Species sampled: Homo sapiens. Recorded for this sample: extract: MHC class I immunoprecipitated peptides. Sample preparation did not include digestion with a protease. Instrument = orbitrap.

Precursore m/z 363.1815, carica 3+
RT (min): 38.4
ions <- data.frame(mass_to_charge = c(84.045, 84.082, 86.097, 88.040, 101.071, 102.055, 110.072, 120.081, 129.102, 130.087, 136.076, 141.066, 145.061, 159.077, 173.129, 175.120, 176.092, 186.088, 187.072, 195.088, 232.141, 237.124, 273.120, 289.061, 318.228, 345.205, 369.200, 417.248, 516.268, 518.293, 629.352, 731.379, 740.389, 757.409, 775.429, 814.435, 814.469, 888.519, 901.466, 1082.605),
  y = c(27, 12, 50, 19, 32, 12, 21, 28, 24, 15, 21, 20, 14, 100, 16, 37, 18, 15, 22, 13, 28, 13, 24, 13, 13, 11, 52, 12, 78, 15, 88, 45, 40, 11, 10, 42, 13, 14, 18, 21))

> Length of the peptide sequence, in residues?
Peptide length = 10 residues.

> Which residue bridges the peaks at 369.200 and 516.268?
Here the gap is 147.068, a match for phenylalanine (F) with its residue mass of 147.068.

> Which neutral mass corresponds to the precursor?
First m/z − 1.00728, then × 3: 1086.523 Da.

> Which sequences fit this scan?
DASGQLFHGR
How sure: 99%

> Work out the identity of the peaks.
imm(Q-NH3) (84.05) | imm(L/I) (86.10) | a1+ (88.04) | imm(Q) (101.07) | imm(H) (110.07) | imm(F) (120.08) | int. SG (145.06) | a2+ (159.08) | y1+ (175.12) | int. GQ (186.09) | b2+ (187.07) | int. HG (195.09) | y2+ (232.14) | int. SGQ (273.12) | y3+ (369.20) | y4+ (516.27) | y5+ (629.35) | y6-NH3+ (740.39) | y6+ (757.41) | y7+ (814.44) | y8+ (901.47)

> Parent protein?
1-phosphatidylinositol 4,5-bisphosphate phosphodiesterase gamma-1 (PLCG1, P19174), residues 1234 to 1243.